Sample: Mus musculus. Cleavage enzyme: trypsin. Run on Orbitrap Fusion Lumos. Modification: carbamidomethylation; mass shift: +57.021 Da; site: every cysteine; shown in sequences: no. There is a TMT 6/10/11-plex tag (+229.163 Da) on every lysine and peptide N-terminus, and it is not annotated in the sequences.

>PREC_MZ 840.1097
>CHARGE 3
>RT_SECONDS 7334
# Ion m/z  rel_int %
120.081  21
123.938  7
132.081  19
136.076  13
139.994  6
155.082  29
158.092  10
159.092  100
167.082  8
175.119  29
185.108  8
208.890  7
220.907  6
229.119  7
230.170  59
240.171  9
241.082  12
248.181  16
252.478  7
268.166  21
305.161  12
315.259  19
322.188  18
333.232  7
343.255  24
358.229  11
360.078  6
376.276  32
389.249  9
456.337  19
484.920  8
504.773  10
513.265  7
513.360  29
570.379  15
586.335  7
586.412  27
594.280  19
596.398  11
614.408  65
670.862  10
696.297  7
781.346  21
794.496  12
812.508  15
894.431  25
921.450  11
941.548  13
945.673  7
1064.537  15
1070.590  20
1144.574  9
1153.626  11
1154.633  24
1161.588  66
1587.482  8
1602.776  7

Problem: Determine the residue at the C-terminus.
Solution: Arginine, R.

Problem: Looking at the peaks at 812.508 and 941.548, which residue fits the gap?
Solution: The spacing comes out at 129.040. That corresponds to glutamate (E), residue mass 129.043.

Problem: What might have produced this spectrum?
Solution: ILGTPTEETWPGILSNEEFR [high]

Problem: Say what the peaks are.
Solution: 159.09 is immonium W, 1161.59 is y10, 614.41 is b4, 230.17 is cleaved tag, 155.08 is int PG, 175.12 is y1, 513.36 is b3, 586.41 is a4, 894.43 is y7, 343.26 is b1, 781.35 is y6, 120.08 is immonium F, 268.17 is int PGI, 1070.59 is b8, 456.34 is b2, 315.26 is a1, 322.19 is y2, 1064.54 is y9, 812.51 is b6, 941.55 is b7, 794.50 is b6-H2O, 305.16 is y2-NH3, 1153.63 is b9-H2O, 596.40 is b4-H2O, 158.09 is y1-NH3

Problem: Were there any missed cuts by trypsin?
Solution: None.